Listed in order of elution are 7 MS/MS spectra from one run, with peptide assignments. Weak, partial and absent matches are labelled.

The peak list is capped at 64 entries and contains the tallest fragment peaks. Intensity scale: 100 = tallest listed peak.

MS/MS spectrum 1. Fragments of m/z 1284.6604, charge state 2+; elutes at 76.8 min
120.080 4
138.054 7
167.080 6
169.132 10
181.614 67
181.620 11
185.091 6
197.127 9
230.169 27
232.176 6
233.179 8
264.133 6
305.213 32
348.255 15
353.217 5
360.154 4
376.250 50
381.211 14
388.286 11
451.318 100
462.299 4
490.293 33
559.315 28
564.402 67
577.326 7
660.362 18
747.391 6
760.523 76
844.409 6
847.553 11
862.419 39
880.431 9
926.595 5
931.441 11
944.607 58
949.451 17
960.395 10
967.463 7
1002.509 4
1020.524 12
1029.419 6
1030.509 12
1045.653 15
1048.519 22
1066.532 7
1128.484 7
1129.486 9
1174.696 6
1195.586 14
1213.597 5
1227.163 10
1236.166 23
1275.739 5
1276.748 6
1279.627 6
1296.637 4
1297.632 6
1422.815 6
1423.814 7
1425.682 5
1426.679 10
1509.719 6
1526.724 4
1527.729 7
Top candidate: [TMTpro]-ANST[Phospho]SDSVFTETPSPVLK[TMTpro], 40% / [TMTpro]-ANSTS[Phospho]DSVFTETPSPVLK[TMTpro], 35% / [TMTpro]-ANS[Phospho]TSDSVFTETPSPVLK[TMTpro], 15%
Measured neutral mass: 2567.306 Da
Interpreted peaks, assuming the first:
120.080 4 imm F
138.054 7 unknown
167.080 6 int(PS-H2O)
169.132 10 int(PV-CO)
181.614 67 unknown
181.620 11 unknown
185.091 6 int(PS)
197.127 9 int(PV)
230.169 27 unknown
232.176 6 unknown
233.179 8 unknown
264.133 6 unknown
305.213 32 tag ion
348.255 15 a1
353.217 5 unknown
360.154 4 unknown
376.250 50 b1
381.211 14 int(PSPV)
388.286 11 unknown
451.318 100 y1
462.299 4 a2
490.293 33 b2
559.315 28 b3-H2O
564.402 67 y2
577.326 7 b3
660.362 18 b4-H3PO4
747.391 6 b5-H3PO4
760.523 76 y4
844.409 6 unknown
847.553 11 y5
862.419 39 b6-H3PO4
880.431 9 unknown
926.595 5 y6-H2O
931.441 11 unknown
944.607 58 y6
949.451 17 b7-H3PO4
960.395 10 b6
967.463 7 unknown
1002.509 4 unknown
1020.524 12 unknown
1029.419 6 b7-H2O
1030.509 12 unknown
1045.653 15 y7
1048.519 22 b8-H3PO4
1066.532 7 unknown
1128.484 7 b8-H2O
1129.486 9 b8-H2O iso1
1174.696 6 y8
1195.586 14 b9-H3PO4
1213.597 5 unknown
1227.163 10 unknown
1236.166 23 unknown
1275.739 5 y9
1276.748 6 y9 iso1
1279.627 6 unknown
1296.637 4 b10-H3PO4
1297.632 6 b10-H3PO4 iso1
1422.815 6 y10
1423.814 7 y10 iso1
1425.682 5 b11-H3PO4
1426.679 10 unknown
1509.719 6 unknown
1526.724 4 b12-H3PO4
1527.729 7 b12-H3PO4 iso1

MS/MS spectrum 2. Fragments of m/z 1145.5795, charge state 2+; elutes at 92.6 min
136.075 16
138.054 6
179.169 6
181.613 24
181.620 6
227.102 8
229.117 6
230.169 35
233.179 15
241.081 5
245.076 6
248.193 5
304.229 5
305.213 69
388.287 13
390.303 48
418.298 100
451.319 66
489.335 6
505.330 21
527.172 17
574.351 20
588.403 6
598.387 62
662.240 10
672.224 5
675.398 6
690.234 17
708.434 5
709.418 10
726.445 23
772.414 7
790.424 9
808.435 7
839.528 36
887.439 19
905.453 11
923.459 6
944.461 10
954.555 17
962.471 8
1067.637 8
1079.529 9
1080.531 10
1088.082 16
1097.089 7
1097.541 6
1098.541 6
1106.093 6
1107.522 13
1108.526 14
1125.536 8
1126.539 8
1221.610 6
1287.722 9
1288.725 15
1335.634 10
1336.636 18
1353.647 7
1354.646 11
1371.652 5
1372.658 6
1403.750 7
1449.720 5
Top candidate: [TMTpro]-LSS[Phospho]TDDGYIDLQFK[TMTpro], 65% / [TMTpro]-LSST[Phospho]DDGYIDLQFK[TMTpro], 30%
Measured neutral mass: 2289.144 Da
Interpreted peaks, assuming the first:
136.075 16 imm Y
138.054 6 unknown
179.169 6 unknown
181.613 24 unknown
181.620 6 unknown
227.102 8 unknown
229.117 6 int(ID)
230.169 35 unknown
233.179 15 unknown
241.081 5 unknown
245.076 6 unknown
248.193 5 unknown
304.229 5 unknown
305.213 69 tag ion
388.287 13 unknown
390.303 48 a1
418.298 100 b1
451.319 66 y1
489.335 6 unknown
505.330 21 b2
527.172 17 unknown
574.351 20 b3-H3PO4
588.403 6 unknown
598.387 62 y2
662.240 10 unknown
672.224 5 unknown
675.398 6 b4-H3PO4
690.234 17 unknown
708.434 5 y3-H2O
709.418 10 y3-NH3
726.445 23 y3
772.414 7 unknown
790.424 9 b5-H3PO4
808.435 7 unknown
839.528 36 y4
887.439 19 unknown
905.453 11 b6-H3PO4
923.459 6 unknown
944.461 10 unknown
954.555 17 y5
962.471 8 b7-H3PO4
1067.637 8 y6
1079.529 9 unknown
1080.531 10 unknown
1088.082 16 unknown
1097.089 7 unknown
1097.541 6 unknown
1098.541 6 unknown
1106.093 6 unknown
1107.522 13 unknown
1108.526 14 unknown
1125.536 8 b8-H3PO4
1126.539 8 b8-H3PO4 iso1
1221.610 6 unknown
1287.722 9 y8
1288.725 15 unknown
1335.634 10 unknown
1336.636 18 unknown
1353.647 7 b10-H3PO4
1354.646 11 b10-H3PO4 iso1
1371.652 5 unknown
1372.658 6 unknown
1403.750 7 unknown
1449.720 5 unknown

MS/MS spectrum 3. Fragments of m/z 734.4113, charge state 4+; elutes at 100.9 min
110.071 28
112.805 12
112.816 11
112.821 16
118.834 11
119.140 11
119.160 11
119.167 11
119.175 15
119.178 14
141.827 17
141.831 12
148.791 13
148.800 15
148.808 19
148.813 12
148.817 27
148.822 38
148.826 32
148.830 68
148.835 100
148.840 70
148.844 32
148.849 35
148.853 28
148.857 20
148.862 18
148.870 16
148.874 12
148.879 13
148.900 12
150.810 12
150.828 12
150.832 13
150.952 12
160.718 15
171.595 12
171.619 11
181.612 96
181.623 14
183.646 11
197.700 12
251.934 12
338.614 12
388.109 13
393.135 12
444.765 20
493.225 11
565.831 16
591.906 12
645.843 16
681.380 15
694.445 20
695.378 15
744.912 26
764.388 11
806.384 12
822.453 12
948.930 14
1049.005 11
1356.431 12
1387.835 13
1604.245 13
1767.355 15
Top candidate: [TMTpro]-YLLHGLEC[Carbamidomethyl]VVAM[Oxidation]HQAQLISK[TMTpro], 90%
Theoretical neutral mass: 2933.6116 Da | Measured neutral mass: 2933.616 Da
Interpreted peaks:
110.071 28 imm H
112.805 12 unknown
112.816 11 unknown
112.821 16 unknown
118.834 11 unknown
119.140 11 unknown
119.160 11 unknown
119.167 11 unknown
119.175 15 unknown
119.178 14 unknown
141.827 17 unknown
141.831 12 unknown
148.791 13 unknown
148.800 15 unknown
148.808 19 unknown
148.813 12 unknown
148.817 27 unknown
148.822 38 unknown
148.826 32 unknown
148.830 68 unknown
148.835 100 unknown
148.840 70 unknown
148.844 32 unknown
148.849 35 unknown
148.853 28 unknown
148.857 20 unknown
148.862 18 unknown
148.870 16 unknown
148.874 12 unknown
148.879 13 unknown
148.900 12 unknown
150.810 12 unknown
150.828 12 unknown
150.832 13 unknown
150.952 12 unknown
160.718 15 unknown
171.595 12 unknown
171.619 11 unknown
181.612 96 unknown
181.623 14 unknown
183.646 11 unknown
197.700 12 unknown
251.934 12 unknown
338.614 12 unknown
388.109 13 unknown
393.135 12 unknown
444.765 20 b5^2
493.225 11 unknown
565.831 16 b7^2
591.906 12 unknown
645.843 16 b8^2
681.380 15 unknown
694.445 20 b3
695.378 15 b9^2
744.912 26 b10^2
764.388 11 unknown
806.384 12 unknown
822.453 12 unknown
948.930 14 unknown
1049.005 11 unknown
1356.431 12 unknown
1387.835 13 unknown
1604.245 13 unknown
1767.355 15 unknown

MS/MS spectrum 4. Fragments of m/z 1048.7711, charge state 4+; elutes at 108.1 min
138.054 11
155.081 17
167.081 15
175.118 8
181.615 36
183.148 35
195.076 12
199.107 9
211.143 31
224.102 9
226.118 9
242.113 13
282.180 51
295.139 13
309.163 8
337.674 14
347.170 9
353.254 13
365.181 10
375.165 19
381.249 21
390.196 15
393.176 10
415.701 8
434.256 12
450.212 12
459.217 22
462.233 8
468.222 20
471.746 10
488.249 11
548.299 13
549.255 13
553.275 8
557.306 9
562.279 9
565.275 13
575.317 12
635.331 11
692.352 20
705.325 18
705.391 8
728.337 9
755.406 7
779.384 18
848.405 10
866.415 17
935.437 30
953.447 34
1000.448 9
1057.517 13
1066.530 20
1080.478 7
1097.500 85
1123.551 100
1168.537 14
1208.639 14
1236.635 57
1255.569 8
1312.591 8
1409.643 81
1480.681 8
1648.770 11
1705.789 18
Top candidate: [TMTpro]-ENSGSSSIGIPIAVPTPS[Phospho]PPTIGPAAPGSAPGSQYGTMTR, 60% / [TMTpro]-ENSGSSSIGIPIAVPT[Phospho]PSPPTIGPAAPGSAPGSQYGTMTR, 40%
Measured neutral mass: 4191.055 Da
Interpreted peaks, assuming the first:
138.054 11 unknown
155.081 17 int(GP)
167.081 15 unknown
175.118 8 y1
181.615 36 unknown
183.148 35 int(IP-CO)
195.076 12 unknown
199.107 9 int(PT)
211.143 31 int(IP)
224.102 9 int(PGS-H2O)
226.118 9 int(GPA)
242.113 13 int(PGS)
282.180 51 int(PIA)
295.139 13 unknown
309.163 8 unknown
337.674 14 unknown
347.170 9 unknown
353.254 13 unknown
365.181 10 unknown
375.165 19 unknown
381.249 21 int(IGIP)
390.196 15 unknown
393.176 10 unknown
415.701 8 unknown
434.256 12 b1
450.212 12 unknown
459.217 22 unknown
462.233 8 unknown
468.222 20 unknown
471.746 10 unknown
488.249 11 unknown
548.299 13 b2
549.255 13 y10^2
553.275 8 unknown
557.306 9 unknown
562.279 9 unknown
565.275 13 y5
575.317 12 unknown
635.331 11 b3
692.352 20 b4
705.325 18 y14^2
705.391 8 unknown
728.337 9 y6
755.406 7 unknown
779.384 18 b5
848.405 10 b6-H2O
866.415 17 b6
935.437 30 b7-H2O
953.447 34 b7
1000.448 9 y9
1057.517 13 y22^2
1066.530 20 b8
1080.478 7 y10-NH3
1097.500 85 y10
1123.551 100 b9
1168.537 14 y11
1208.639 14 a10
1236.635 57 b10
1255.569 8 y12
1312.591 8 y13
1409.643 81 y14
1480.681 8 y15
1648.770 11 y17
1705.789 18 y18

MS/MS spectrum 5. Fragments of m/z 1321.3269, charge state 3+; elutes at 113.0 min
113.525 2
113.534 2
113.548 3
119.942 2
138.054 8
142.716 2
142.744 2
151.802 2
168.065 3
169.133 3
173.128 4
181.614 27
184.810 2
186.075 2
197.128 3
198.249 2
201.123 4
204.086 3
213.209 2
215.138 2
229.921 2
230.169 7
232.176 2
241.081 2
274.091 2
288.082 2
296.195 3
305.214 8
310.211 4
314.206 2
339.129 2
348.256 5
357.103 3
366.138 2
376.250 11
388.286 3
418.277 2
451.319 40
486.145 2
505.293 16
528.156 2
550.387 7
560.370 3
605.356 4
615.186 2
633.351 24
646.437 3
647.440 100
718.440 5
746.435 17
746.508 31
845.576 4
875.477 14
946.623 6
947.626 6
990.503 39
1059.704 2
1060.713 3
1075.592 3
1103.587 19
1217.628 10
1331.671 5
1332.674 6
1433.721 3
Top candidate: [TMTpro]-AEQIEDINNTGTESASEEGDDS[Phospho]LLITVVPVK[TMTpro], 35% / [TMTpro]-AEQIEDINNTGTESAS[Phospho]EEGDDSLLITVVPVK[TMTpro], 20% / [TMTpro]-AEQIEDINNTGTES[Phospho]ASEEGDDSLLITVVPVK[TMTpro], 20% / [TMTpro]-AEQIEDINNT[Phospho]GTESASEEGDDSLLITVVPVK[TMTpro], 10%
Measured neutral mass: 3960.959 Da
Interpreted peaks, assuming the first:
113.525 2 unknown
113.534 2 unknown
113.548 3 unknown
119.942 2 unknown
138.054 8 unknown
142.716 2 unknown
142.744 2 unknown
151.802 2 unknown
168.065 3 unknown
169.133 3 int(VP-CO)
173.128 4 int(TV-CO)
181.614 27 unknown
184.810 2 unknown
186.075 2 unknown
197.128 3 int(VP)
198.249 2 unknown
201.123 4 int(TV)
204.086 3 unknown
213.209 2 unknown
215.138 2 int(IT)
229.921 2 unknown
230.169 7 unknown
232.176 2 unknown
241.081 2 unknown
274.091 2 unknown
288.082 2 int(GDD)
296.195 3 int(VVP)
305.214 8 tag ion
310.211 4 unknown
314.206 2 int(ITV)
339.129 2 unknown
348.256 5 a1
357.103 3 unknown
366.138 2 unknown
376.250 11 b1
388.286 3 unknown
418.277 2 unknown
451.319 40 y1
486.145 2 unknown
505.293 16 b2
528.156 2 unknown
550.387 7 y2
560.370 3 unknown
605.356 4 a3
615.186 2 unknown
633.351 24 b3
646.437 3 unknown
647.440 100 y3
718.440 5 a4
746.435 17 b4
746.508 31 y4
845.576 4 y5
875.477 14 b5
946.623 6 y6
947.626 6 y6 iso1
990.503 39 b6
1059.704 2 y7
1060.713 3 y7 iso1
1075.592 3 a7
1103.587 19 b7
1217.628 10 b8
1331.671 5 b9
1332.674 6 b9 iso1
1433.721 3 unknown

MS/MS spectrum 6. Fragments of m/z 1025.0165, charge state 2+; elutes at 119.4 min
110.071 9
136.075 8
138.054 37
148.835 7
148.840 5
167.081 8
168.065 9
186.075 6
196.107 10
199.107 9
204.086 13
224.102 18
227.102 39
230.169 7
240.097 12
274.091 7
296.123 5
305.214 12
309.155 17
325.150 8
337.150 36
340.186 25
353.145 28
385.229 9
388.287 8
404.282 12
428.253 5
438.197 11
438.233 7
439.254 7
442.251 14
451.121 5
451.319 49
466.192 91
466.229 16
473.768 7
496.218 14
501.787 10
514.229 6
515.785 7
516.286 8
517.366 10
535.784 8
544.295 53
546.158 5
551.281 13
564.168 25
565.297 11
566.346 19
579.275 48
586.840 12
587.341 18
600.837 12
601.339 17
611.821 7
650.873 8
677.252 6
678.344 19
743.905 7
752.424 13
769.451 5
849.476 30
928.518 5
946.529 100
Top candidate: [Acetyl]-AGS[Phospho]PELVVLDPPWDK[TMTpro], 99%
Theoretical neutral mass: 2048.0192 Da | Measured neutral mass: 2048.018 Da
Interpreted peaks:
110.071 9 unknown
136.075 8 unknown
138.054 37 unknown
148.835 7 unknown
148.840 5 unknown
167.081 8 unknown
168.065 9 unknown
186.075 6 unknown
196.107 10 unknown
199.107 9 int(PE-CO)
204.086 13 unknown
224.102 18 unknown
227.102 39 int(PE)
230.169 7 unknown
240.097 12 b3-H3PO4
274.091 7 unknown
296.123 5 unknown
305.214 12 tag ion
309.155 17 unknown
325.150 8 unknown
337.150 36 b4-H3PO4
340.186 25 int(PEL)
353.145 28 unknown
385.229 9 unknown
388.287 8 unknown
404.282 12 unknown
428.253 5 unknown
438.197 11 unknown
438.233 7 unknown
439.254 7 int(PELV)
442.251 14 unknown
451.121 5 int(GS[Phospho]PE)
451.319 49 y1
466.192 91 b5-H3PO4
466.229 16 unknown
473.768 7 unknown
496.218 14 int(DPPW)
501.787 10 unknown
514.229 6 unknown
515.785 7 unknown
516.286 8 unknown
517.366 10 unknown
535.784 8 unknown
544.295 53 unknown
546.158 5 b5-H2O
551.281 13 unknown
564.168 25 b5
565.297 11 unknown
566.346 19 y2
579.275 48 b6-H3PO4
586.840 12 unknown
587.341 18 unknown
600.837 12 unknown
601.339 17 unknown
611.821 7 unknown
650.873 8 unknown
677.252 6 b6
678.344 19 b7-H3PO4
743.905 7 unknown
752.424 13 y3
769.451 5 unknown
849.476 30 y4
928.518 5 y5-H2O
946.529 100 y5

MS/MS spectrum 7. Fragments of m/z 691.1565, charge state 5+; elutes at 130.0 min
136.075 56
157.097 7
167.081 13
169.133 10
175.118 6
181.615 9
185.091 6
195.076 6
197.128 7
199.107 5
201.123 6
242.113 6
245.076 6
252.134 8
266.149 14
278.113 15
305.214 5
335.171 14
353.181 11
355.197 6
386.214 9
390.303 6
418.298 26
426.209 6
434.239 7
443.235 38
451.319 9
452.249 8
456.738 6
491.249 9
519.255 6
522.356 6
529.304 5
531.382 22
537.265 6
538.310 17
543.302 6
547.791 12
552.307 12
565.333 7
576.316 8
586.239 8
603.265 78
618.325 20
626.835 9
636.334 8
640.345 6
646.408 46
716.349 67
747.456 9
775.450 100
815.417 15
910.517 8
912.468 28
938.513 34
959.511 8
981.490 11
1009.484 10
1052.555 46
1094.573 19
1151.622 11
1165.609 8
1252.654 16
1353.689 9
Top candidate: [TMTpro]-LLDEYNVTPSPPGTVLTSALS[Phospho]PVIC[Carbamidomethyl]GPNR, 99%
Theoretical neutral mass: 3450.7431 Da | Measured neutral mass: 3450.746 Da
Interpreted peaks:
136.075 56 imm Y
157.097 7 int(PS-CO)
167.081 13 int(PS-H2O)
169.133 10 int(PV-CO)
175.118 6 y1
181.615 9 unknown
185.091 6 int(PS)
195.076 6 unknown
197.128 7 int(PV)
199.107 5 int(TP)
201.123 6 int(VT)
242.113 6 unknown
245.076 6 int(DE)
252.134 8 int(PPG)
266.149 14 unknown
278.113 15 int(YN)
305.214 5 tag ion
335.171 14 unknown
353.181 11 int(PPGT)
355.197 6 int(PGTV)
386.214 9 y3
390.303 6 a1
418.298 26 b1
426.209 6 y4-NH3
434.239 7 unknown
443.235 38 y4
451.319 9 unknown
452.249 8 int(PPGTV)
456.738 6 y8^2
491.249 9 y9-H3PO4^2
519.255 6 unknown
522.356 6 unknown
529.304 5 unknown
531.382 22 b2
537.265 6 int(PSPPGT)
538.310 17 unknown
543.302 6 unknown
547.791 12 y10-H3PO4^2
552.307 12 unknown
565.333 7 int(PPGTVL)
576.316 8 unknown
586.239 8 y5-NH3
603.265 78 y5
618.325 20 unknown
626.835 9 unknown
636.334 8 unknown
640.345 6 unknown
646.408 46 b3
716.349 67 y6
747.456 9 a4
775.450 100 b4
815.417 15 y7
910.517 8 a5
912.468 28 y8
938.513 34 b5
959.511 8 y19-H3PO4^2
981.490 11 y9-H3PO4
1009.484 10 unknown
1052.555 46 b6
1094.573 19 y10-H3PO4
1151.622 11 b7
1165.609 8 y11-H3PO4
1252.654 16 unknown
1353.689 9 y13-H3PO4

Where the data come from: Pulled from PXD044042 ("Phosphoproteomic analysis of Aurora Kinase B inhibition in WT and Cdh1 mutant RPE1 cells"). The sample was sourced from Homo sapiens. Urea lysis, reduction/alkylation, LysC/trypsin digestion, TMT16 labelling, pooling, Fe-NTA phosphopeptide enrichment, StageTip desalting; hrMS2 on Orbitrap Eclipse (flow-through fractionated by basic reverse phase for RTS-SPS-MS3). Sample details: strain: RPE1; material: cells; tmt mix: wild type and Cdh1 mutant, barasertib and untreated. The digest was prepared with trypsin. MS2 spectra: HCD, acquired on Orbitrap Eclipse.